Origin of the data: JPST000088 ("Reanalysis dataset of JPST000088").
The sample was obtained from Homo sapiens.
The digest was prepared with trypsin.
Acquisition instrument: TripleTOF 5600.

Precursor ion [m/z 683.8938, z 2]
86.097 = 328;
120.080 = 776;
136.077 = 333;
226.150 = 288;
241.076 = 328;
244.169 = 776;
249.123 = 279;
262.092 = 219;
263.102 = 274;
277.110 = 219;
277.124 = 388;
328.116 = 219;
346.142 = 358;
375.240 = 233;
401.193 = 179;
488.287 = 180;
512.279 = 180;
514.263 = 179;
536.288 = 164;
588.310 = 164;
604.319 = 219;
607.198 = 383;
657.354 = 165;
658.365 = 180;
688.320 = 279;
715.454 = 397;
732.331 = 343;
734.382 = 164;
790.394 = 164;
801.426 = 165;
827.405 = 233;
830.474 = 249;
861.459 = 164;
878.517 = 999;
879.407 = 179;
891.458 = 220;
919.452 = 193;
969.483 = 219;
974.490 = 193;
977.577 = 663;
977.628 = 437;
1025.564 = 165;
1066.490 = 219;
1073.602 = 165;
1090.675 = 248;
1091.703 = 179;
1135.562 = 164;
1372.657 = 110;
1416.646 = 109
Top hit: FEIVYNLLSLR
Reliability: secure
Chemical formula: C65H103N15O17
Monoisotopic mass: 1365.7656 Da
Matched intensity: 35%
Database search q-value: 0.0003
Residues the ladder does not order: F1-E2, N6-L8, S9-R11
Identified fragments: 86.097 imm(L/I) | 120.080 imm(F) | 136.077 imm(Y) | 249.123 a2+ | 277.124 b2+ | 375.240 y3+ | 715.454 y6+ | 861.459 b7-H2O+ | 878.517 y7+ | 977.577 y8+ | 1090.675 y9+